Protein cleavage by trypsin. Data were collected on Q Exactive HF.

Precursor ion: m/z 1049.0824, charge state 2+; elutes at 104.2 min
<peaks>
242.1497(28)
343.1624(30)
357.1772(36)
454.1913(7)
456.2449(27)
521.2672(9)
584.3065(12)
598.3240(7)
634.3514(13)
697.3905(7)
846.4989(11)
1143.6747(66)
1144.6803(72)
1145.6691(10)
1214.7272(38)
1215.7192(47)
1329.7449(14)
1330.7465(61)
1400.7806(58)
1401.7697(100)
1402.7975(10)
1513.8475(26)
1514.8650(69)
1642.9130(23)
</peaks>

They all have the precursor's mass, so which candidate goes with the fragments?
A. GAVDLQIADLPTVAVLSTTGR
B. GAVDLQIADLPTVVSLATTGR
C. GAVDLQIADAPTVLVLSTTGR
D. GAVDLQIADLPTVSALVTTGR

Option: C; peptide: GAVDLQIADAPTVLVLSTTGR. b and y ions with a match: 10 for A, 8 for B, 12 for C and 8 for D.

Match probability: 99%
Marked peaks: 343.1624 (b4), 357.1772 (internal-DLQ), 456.2449 (b5), 521.2672 (y5), 584.3065 (b6), 634.3514 (y6), 697.3905 (b7), 846.4989 (y8), 1143.6747 (y11), 1144.6803 (y11 M+1), 1214.7272 (y12), 1329.7449 (y13), 1400.7806 (y14), 1513.8475 (y15)